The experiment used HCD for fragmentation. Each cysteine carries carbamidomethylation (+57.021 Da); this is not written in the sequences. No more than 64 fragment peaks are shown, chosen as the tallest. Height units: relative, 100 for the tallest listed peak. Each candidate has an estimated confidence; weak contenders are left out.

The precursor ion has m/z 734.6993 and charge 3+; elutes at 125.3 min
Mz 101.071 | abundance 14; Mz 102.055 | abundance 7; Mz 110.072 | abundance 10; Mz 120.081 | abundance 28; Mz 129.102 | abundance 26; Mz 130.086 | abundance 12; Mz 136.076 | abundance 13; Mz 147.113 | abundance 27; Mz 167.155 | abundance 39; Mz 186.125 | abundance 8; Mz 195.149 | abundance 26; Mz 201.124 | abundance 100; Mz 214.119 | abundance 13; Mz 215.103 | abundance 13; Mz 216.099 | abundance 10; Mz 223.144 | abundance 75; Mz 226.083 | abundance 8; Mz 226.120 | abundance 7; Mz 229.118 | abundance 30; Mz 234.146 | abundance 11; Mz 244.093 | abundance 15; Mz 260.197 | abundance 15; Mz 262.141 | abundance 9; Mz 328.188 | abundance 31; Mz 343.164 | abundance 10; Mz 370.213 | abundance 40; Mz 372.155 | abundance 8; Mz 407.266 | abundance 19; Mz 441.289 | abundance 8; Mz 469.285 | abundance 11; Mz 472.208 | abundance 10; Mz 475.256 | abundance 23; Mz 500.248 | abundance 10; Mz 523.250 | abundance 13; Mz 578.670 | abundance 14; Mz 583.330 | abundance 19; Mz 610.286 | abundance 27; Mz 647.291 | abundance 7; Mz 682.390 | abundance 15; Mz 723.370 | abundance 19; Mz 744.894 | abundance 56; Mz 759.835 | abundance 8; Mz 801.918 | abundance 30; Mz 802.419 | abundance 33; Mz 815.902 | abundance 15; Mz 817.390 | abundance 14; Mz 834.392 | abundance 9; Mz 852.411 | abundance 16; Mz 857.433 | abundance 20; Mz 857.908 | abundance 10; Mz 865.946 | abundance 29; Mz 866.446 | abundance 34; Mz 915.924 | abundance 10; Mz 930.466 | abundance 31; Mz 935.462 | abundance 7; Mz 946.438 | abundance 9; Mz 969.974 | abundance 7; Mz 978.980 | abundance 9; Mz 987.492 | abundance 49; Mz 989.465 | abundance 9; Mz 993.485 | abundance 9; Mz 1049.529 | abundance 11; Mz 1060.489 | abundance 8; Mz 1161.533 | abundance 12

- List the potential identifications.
  DLNEQNPRAQALEISGGFDK
Confidence: 99%

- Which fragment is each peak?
  147.113 y1 | 262.141 y2 | 523.250 y5 | 610.286 y6 | 723.370 y7 | 852.411 y8 | 744.894 y14^2 | 801.918 y15^2 | 865.946 y16^2 | 930.466 y17^2 | 987.492 y18^2 | 229.118 b2 | 343.164 b3 | 472.208 b4 | 129.102 y1-18 | 130.086 y1-17 | 834.392 y8-18 | 857.433 y16-17^2 | 978.980 y18-17^2 | 201.124 a2 | 216.099 int. NE-28 | 226.083 int. NE-18 | 244.093 int. NE | 372.155 int. NEQ | 101.071 Imm-Q | 102.055 Imm-E | 120.081 Imm-F | 802.419 y15^2 isotope | 866.446 y16^2 isotope